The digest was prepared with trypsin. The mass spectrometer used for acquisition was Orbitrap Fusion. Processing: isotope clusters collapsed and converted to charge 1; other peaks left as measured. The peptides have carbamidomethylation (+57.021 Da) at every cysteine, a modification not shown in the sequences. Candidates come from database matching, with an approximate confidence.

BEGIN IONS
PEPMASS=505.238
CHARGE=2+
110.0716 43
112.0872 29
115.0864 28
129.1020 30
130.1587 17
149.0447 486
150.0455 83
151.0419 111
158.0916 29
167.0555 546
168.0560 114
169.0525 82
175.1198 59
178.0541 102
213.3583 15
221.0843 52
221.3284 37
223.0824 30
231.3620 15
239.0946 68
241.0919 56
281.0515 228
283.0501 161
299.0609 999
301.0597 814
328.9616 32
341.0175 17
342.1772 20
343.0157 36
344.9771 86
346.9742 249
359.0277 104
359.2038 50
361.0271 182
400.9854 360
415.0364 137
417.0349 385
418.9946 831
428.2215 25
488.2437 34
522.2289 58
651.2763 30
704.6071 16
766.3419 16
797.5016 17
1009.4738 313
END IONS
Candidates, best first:
1. SRYDEPSR (prob. 90%)
Modifications: none; Calculated monoisotopic mass: 1008.4625 Da; Share of listed intensity explained: 9%; Bond coverage: 4 of 7; Order not shown by the fragments: S1-R2, Y3-D4, P6-S7
Fragment assignments: imm R-NH3 = 112.0872 | y1-NH3 = 158.0916 | y1 = 175.1198 | y3-NH3 = 342.1772 | y3 = 359.2038 | y4 = 488.2437 | b4 = 522.2289 | b5 = 651.2763 | y6 = 766.3419 | prec = 1009.4738